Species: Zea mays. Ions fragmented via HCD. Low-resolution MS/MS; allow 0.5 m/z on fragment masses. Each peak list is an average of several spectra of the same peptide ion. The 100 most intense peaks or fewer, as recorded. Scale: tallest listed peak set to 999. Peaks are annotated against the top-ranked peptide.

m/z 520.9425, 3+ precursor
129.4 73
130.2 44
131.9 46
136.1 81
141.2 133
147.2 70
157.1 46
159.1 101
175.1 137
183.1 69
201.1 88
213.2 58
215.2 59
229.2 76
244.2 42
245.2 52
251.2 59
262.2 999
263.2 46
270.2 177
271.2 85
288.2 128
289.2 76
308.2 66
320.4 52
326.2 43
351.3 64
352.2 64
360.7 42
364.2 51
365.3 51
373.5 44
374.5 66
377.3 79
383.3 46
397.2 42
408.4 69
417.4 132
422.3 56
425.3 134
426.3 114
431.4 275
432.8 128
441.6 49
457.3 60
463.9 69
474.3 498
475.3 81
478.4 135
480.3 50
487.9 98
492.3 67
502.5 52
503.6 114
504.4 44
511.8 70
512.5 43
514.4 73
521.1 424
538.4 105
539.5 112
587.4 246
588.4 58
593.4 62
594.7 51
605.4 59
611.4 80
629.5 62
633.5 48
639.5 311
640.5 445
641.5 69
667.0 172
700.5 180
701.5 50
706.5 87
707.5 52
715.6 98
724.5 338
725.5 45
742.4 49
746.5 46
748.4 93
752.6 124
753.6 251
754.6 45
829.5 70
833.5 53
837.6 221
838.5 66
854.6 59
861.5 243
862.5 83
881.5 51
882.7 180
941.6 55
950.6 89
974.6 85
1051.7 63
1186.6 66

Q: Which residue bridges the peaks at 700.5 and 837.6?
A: That is a gap of 137.1, so it matches histidine (H) (residue mass 137.1).

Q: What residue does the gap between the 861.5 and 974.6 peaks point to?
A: Observed difference: 113.1. Matching residue: leucine or isoleucine (L/I). Residue mass: 113.1.

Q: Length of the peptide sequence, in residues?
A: It has 14 residues.

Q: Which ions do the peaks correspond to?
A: 175.1 = y1, 262.2 = y2, 377.3 = y3, 474.3 = y4, 587.4 = y5, 700.5 = y6, 837.6 = y7, 950.6 = y8, 1051.7 = y9, 667.0 = y12^2+, 724.5 = y13^2+, 229.2 = b2, 611.4 = b6, 861.5 = b8, 431.4 = b8^2+, 974.6 = b9, 487.9 = b9^2+, 157.1 = y1-18, 244.2 = y2-18, 245.2 = y2-17, 457.3 = y4-17, 715.6 = y13-18^2+, 492.3 = b5-18, 201.1 = a2, 475.3 = y4 iso1, 588.4 = y5 iso1, 701.5 = y6 iso1, 838.5 = y7 iso1, 862.5 = b8 iso1

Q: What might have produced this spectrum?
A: IDGSHTLHIIPDSR 99%

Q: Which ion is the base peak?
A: At m/z 262.2 the ion is y2, which denotes the last 2 residues (SR), charge 1+.

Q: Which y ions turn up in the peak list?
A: y1, y2, y3, y4, y5, y6, y7, y8, y9, y12 and y13.